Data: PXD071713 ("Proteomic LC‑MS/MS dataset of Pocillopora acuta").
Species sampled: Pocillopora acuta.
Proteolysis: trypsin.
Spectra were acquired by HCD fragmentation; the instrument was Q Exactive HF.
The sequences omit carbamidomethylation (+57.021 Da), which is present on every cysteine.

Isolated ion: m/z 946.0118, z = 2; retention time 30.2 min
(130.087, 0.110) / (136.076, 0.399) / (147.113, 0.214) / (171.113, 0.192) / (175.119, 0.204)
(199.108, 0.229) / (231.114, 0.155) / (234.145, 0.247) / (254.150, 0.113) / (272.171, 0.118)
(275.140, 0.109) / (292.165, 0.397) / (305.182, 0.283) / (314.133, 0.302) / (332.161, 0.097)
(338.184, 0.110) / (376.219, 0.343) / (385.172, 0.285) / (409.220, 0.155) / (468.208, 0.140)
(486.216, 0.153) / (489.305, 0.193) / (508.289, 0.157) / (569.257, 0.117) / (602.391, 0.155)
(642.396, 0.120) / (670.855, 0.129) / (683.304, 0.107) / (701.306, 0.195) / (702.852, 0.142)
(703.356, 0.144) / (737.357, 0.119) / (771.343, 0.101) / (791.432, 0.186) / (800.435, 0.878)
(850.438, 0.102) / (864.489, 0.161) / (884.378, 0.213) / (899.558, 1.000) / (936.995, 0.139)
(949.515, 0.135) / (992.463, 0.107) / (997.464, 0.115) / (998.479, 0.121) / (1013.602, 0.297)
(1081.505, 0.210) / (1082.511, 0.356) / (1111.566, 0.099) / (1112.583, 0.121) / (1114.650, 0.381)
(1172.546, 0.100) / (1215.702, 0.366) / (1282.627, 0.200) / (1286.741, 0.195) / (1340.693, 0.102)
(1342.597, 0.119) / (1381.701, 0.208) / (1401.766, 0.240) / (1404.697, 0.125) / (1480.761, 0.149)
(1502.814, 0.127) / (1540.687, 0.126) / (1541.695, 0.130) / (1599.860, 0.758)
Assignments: 130.087 (y1-NH3), 136.076 (imm. Y), 147.113 (y1), 171.113 (PT-CO internal), 199.108 (PT internal), 234.145 (y2), 275.140 (b2-NH3), 292.165 (b2), 305.182 (y3), 314.133 (PTD internal), 376.219 (y4), 385.172 (PTDA internal), 489.305 (y5), 602.391 (y6), 791.432 (y16-H2O^2+), 800.435 (y16^2+), 864.489 (y17^2+), 899.558 (y9), 992.463 (b9), 1013.602 (y10), 1114.650 (y11), 1215.702 (y12), 1286.741 (y13), 1401.766 (y14), 1502.814 (y15), 1599.860 (y16)
Call: YKPTDATTNPSLLLAASK 99%
Elemental formula: C84H139N21O28; Calculated mass: 1890.0098 Da